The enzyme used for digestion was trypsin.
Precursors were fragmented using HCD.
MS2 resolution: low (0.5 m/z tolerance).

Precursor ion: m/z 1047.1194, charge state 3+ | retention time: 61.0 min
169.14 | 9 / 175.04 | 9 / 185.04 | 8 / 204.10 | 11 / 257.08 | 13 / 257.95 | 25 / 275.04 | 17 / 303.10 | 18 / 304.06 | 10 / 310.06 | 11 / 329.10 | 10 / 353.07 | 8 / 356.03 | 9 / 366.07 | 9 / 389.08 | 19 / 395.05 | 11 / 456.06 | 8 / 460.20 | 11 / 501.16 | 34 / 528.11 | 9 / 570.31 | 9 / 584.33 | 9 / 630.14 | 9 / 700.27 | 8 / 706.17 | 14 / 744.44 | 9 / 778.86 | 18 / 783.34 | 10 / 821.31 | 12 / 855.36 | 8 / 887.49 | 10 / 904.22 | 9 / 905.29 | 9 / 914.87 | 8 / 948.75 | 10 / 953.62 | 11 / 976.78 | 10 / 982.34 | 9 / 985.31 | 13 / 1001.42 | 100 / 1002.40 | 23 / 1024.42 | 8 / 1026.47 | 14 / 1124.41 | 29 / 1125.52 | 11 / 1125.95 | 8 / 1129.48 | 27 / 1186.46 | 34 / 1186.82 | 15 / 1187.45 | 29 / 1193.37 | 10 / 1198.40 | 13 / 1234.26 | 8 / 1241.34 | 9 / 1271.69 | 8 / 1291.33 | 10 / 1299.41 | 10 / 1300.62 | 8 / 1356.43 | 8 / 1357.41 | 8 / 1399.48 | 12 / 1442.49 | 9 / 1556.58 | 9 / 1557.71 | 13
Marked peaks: y9 1001.42, y12 1186.46, y9++ 501.16, y21++ 1124.41, y11 1129.48, y9 13C 1002.40, y15++ 778.86, y3 303.10, b3 275.04, b3-H2O 257.08, b23++ 1198.40, b13 1399.48, b15-H2O++ 783.34, y1 175.04, y7 744.44, y15 1556.58, b4-H2O 356.03, b13++ 700.27
Plausible peptides:
1. [+43.0058]-SSGVGEC[+57.0215]GDHPC[+57.0215]LPSPC[+57.0215]LGGAPC[+57.0215]QALEAGR [unlikely]
Precursor neutral mass: 3138.336 Da